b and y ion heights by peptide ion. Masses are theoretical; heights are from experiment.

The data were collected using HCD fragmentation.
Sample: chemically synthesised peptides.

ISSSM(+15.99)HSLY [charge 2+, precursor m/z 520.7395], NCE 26
182.0812	420	y1
201.1234	400	b2
295.1652	50	y2
373.6605	70	b7^2
420.6815	60	y7^2
430.2025	130	b8^2
464.1975	50	y8^2
519.2562	70	y4
659.2817	150	b6
666.2916	50	y5
746.3138	260	b7
753.3236	110	y6
840.3557	769	y7
859.3978	290	b8
927.3876	999	y8

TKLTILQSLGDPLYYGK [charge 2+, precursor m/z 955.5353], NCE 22
204.1343	222	y2
230.1499	222	b2
343.2340	111	b3
367.1976	444	y3
530.2609	222	y4
557.3657	333	b5
670.4498	333	b6
740.3978	999	y6
798.5084	222	b7
855.4247	111	y7
912.4462	444	y8
998.6245	333	b9
1025.5303	111	y9
1112.5623	333	y10
1170.6729	666	b11
1240.6208	222	y11
1353.7048	333	y12
1543.8730	111	b14

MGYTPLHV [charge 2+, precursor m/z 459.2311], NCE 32
118.0863	20	y1
189.0692	250	b2
233.1446	20	y4^2
255.1452	999	y2
352.1326	100	b3
368.2292	100	y3
453.1802	30	b4
465.2820	829	y4
566.3297	320	y5
729.3930	90	y6
786.4145	549	y7

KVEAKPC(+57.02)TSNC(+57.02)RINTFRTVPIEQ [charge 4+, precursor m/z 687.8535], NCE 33
147.0764	999	y1
228.1707	100	b2
276.1190	125	y2
357.2133	125	b3
428.2504	150	b4
486.2558	125	y4
556.3453	225	b5
587.2908	50	b15^3
688.3473	450	b17^3
716.3452	50	b12^2
722.0298	25	b18^3
731.6895	75	y18^3
755.0527	225	b19^3
774.3878	75	y19^3
787.4036	100	b20^3
798.0668	25	y20^3
825.0983	350	b21^3
841.0811	125	y21^3
868.1125	375	b22^3
874.1039	200	y22^3
874.4490	275	y14^2
917.9651	75	y15^2
968.4889	100	y16^2
1048.5043	75	y17^2
1097.0306	625	y18^2
1196.5967	25	y20^2

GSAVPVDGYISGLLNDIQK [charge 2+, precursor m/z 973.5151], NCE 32
147.1128	84	y1
216.0979	450	b3
275.1714	113	y2
315.1663	197	b4
388.2554	98	y3
412.2191	56	b5
503.2824	127	y4
511.2875	28	b6
617.3253	267	y5
730.4094	225	y6
816.4356	352	y15^2
843.4935	70	y7
865.9698	56	y16^2
900.5149	338	y8
987.5469	732	y9
1100.6310	422	y10
1263.6943	98	y11
1320.7158	310	y12
1435.7427	380	y13
1534.8112	84	y14
1631.8639	999	y15

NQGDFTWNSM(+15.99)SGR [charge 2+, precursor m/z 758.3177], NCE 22
232.1404	80	y2
243.1088	799	b2
300.1302	100	b3
319.1725	150	y3
415.1572	340	b4
466.2079	70	y4
551.2427	20	y9^2
553.2399	300	y5
562.2256	200	b5
637.2670	20	y11^2
663.2733	190	b6
667.2828	589	y6
701.2962	260	y12^2
849.3526	110	b7
853.3621	689	y7
954.4098	599	y8
963.3955	40	b8
1050.4275	30	b9
1101.4781	430	y9
1216.5051	190	y10
1273.5266	999	y11

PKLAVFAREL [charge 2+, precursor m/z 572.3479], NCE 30
132.1019	50	y1
226.1550	609	b2
339.2391	340	b3
410.2762	120	b4
417.2456	30	y3
442.2793	20	b8^2
488.2827	110	y4
506.8005	40	b9^2
509.3446	90	b5
523.8215	310	y9^2
635.3511	360	y5
656.4130	30	b6
734.4196	350	y6
805.4567	689	y7
918.5407	999	y8
1046.6357	60	y9

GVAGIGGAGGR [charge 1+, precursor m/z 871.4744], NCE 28
175.1190	999	y1
228.1343	71	b3
232.1404	114	y2
285.1557	642	b4
289.1619	200	y3
360.1990	185	y4
398.2398	243	b5
417.2205	300	y5
455.2613	114	b6
474.2419	428	y6
512.2827	200	b7
583.3198	400	b8
587.3260	143	y7
640.3413	128	b9
644.3475	314	y8
697.3628	143	b10

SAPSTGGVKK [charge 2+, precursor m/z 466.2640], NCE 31
147.1128	70	y1
159.0764	110	b2
275.2078	30	y2
387.2294	999	y8^2
422.7480	30	y9^2
431.2976	10	y4
488.3191	40	y5
589.3668	90	y6
676.3988	160	y7
773.4516	260	y8

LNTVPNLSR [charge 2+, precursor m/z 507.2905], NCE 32
175.1190	30	y1
228.1343	180	b2
262.1510	10	y2
293.6690	60	y5^2
329.1819	160	b3
375.2350	10	y3
489.2780	20	y4
586.3307	999	y5
685.3992	100	y6
786.4468	240	y7
900.4897	50	y8

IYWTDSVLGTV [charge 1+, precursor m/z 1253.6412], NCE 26
276.1554	38	y3
277.1547	102	b2
389.2395	51	y4
463.2340	154	b3
564.2817	115	b4
679.3086	435	b5
690.3668	51	y7
766.3406	410	b6
791.4146	77	y8
865.4091	999	b7
977.4938	154	y9
978.4931	602	b8
1035.5145	154	b9
1136.5623	218	b10

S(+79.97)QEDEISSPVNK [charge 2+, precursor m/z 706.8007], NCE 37
147.1128	110	y1
261.1557	669	y2
296.0642	60	b2
360.2242	70	y3
457.2769	999	y4
540.1337	10	b4
544.3090	340	y5
631.3409	659	y6
744.4250	330	y7
873.4677	130	y8
988.4946	270	y9
1117.5371	140	y10

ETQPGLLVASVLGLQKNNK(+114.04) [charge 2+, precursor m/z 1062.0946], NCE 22
261.1557	80	y1
359.1561	30	b3
375.1987	70	y2
489.2416	60	y3
617.3365	100	y4
626.3144	80	b6
739.3985	120	b7
745.3951	110	y5
838.4669	170	b8
858.4792	60	y6
874.9989	60	b17^2
883.0201	999	y16^2
909.5040	120	b9
915.5007	380	y7
932.0204	30	b18^2
947.0494	150	y17^2
996.5360	60	b10
997.5733	50	y18^2
1028.5847	190	y8
1095.6045	60	b11
1127.6531	60	y9
1208.6885	100	b12
1214.6852	160	y10
1285.7223	290	y11
1378.7941	60	b14
1384.7906	200	y12
1497.8748	90	y13
1506.8527	40	b15
1748.9905	60	b17
1765.0331	50	y16